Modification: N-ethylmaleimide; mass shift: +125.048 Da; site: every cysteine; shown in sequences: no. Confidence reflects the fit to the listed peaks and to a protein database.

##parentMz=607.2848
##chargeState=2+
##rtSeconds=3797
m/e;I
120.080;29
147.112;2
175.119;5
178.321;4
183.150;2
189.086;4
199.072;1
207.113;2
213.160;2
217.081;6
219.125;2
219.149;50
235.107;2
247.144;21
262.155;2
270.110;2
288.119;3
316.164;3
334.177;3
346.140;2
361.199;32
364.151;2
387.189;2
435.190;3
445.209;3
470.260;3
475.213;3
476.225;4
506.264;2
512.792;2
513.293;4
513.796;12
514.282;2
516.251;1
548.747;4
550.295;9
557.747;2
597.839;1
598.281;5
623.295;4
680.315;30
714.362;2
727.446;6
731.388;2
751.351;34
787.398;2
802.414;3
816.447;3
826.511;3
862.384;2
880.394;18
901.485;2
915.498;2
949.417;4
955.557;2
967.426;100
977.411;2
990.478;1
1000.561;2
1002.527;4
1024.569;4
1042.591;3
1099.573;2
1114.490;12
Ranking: {"VFSEAGFDWR": "very strong, 99%"}
Modified residues: none; Monoisotopic mass: 1212.5564 Da; Precursor mass error: -1.1 ppm; Bonds covered: 9 of 9
Ion assignments: y8 967.426 | a2 219.149 | y6 751.351 | y2 361.199 | y5 680.315 | imm F 120.080 | b2 247.144 | y7 880.394 | y9 1114.490 | int(SE) 217.081 | y1 175.119 | precursor-H2O 2+ 598.281 | y4 623.295 | y9-H2O 2+ 548.747 | y8-H2O 949.417 | y3 476.225 | int(SE-CO) 189.086 | y8-H2O 2+ 475.213 | b3 334.177 | int(SEA) 288.119 | b3-H2O 316.164 | b4-H2O 445.209 | int(FSEA) 435.190 | int(FS) 235.107 | int(FSE-H2O) 346.140 | y9 2+ 557.747 | int(FSE) 364.151 | int(FS-CO) 207.113 | y7-H2O 862.384 | int(SEA-H2O) 270.110 | int(SE-H2O) 199.072

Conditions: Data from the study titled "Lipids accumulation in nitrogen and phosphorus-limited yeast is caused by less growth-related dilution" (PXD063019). Species in the dataset: Yarrowia lipolytica and Rhodotorula toruloides. Experimental condition: strain: IFO0880; material: cells; method: label-free data-dependent acquisition, Orbitrap Fusion Lumos. Enzyme: trypsin. Fragmentation method: HCD.